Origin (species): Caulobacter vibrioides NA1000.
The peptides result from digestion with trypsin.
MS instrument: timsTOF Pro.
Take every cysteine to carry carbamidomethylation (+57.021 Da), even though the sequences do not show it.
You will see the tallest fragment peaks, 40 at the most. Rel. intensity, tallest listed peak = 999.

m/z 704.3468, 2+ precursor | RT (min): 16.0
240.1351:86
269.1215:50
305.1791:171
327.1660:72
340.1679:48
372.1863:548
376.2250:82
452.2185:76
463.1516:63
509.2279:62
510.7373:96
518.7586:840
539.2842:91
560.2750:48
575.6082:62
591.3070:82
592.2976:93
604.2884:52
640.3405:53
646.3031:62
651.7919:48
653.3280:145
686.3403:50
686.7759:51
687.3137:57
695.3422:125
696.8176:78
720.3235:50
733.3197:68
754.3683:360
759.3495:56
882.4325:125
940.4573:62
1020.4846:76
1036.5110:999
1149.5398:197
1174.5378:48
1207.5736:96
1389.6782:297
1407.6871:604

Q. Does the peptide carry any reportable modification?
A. No modification to report.

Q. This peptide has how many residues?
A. The peptide has 14 residues.

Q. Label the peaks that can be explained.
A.
b3-H2O: 240.14
y3: 305.18
b4: 372.19
y4: 376.23
b5-NH3: 452.22
b6-NH3: 509.23
y10²⁺: 518.76
y5: 539.28
y12²⁺: 604.29
y13-NH3²⁺: 646.30
y6: 653.33
prec-H2O²⁺: 695.34
y7: 754.37
y8: 882.43
y10: 1036.51
b12: 1174.54
y12: 1207.57
prec: 1407.69

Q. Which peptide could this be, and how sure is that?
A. VTGNPGQTNYAASK
Posterior probability: 99%
Lower-ranked matches: none in contention